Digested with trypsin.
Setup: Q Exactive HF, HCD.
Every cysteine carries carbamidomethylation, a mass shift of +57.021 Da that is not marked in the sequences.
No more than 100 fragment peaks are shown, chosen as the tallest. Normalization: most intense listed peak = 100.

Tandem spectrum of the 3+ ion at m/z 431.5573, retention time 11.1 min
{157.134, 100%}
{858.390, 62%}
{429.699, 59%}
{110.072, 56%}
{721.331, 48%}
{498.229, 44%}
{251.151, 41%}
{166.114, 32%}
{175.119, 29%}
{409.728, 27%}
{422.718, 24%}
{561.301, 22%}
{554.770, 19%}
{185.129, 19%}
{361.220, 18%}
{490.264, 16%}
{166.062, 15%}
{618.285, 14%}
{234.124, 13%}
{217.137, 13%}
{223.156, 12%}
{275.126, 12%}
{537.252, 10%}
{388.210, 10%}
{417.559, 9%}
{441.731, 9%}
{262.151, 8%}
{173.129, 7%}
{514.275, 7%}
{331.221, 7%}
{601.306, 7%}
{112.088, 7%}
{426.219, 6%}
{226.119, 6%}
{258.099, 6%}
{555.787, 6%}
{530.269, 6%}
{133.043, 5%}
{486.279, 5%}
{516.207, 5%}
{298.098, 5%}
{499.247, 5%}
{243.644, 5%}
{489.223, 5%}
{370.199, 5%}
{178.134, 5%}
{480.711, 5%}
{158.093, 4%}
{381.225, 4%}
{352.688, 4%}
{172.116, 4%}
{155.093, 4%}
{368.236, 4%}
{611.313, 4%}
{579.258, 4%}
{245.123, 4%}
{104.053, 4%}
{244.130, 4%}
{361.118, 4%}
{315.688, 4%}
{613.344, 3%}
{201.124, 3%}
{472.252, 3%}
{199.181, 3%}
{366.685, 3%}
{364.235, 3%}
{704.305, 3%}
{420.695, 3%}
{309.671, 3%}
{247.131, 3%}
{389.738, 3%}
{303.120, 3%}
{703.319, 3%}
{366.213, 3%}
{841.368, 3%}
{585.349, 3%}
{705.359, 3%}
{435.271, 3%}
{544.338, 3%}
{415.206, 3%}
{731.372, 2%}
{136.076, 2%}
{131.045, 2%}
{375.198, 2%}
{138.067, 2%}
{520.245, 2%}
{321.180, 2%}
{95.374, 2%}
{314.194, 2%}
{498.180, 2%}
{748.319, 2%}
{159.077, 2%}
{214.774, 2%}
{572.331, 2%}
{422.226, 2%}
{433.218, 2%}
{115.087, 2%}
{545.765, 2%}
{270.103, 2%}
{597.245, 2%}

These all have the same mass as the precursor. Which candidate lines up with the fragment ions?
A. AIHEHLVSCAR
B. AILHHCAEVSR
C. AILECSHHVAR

Candidate B.

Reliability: 99%
Ions assigned: {"H immonium": 110.072, "R-NH3 immonium": 112.088, "C(cam) immonium": 133.043, "a2": 157.134, "y1-NH3": 158.093, "y1": 175.119, "b2": 185.129, "int. LH-CO": 223.156, "y2-NH3": 245.123, "int. HH-CO": 247.131, "int. LH": 251.151, "y2": 262.151, "int. HC-CO": 270.103, "int. HH": 275.126, "int. HC": 298.098, "int. CAE": 361.118, "y3": 361.220, "int. ILH": 364.235, "b6 2+": 366.685, "int. LHH": 388.210, "y7-H2O 2+": 420.695, "y7 2+": 429.699, "b4": 435.271, "y4-H2O": 472.252, "y8-H2O 2+": 489.223, "y4": 490.264, "int. HCAE": 498.180, "y8 2+": 498.229, "a5": 544.338, "y9-H2O 2+": 545.765, "y9 2+": 554.770, "y5": 561.301, "b5": 572.331, "y10 2+": 611.313, "y6-H2O": 703.319, "y6-NH3": 704.305, "y6": 721.331, "y7-NH3": 841.368, "y7": 858.390}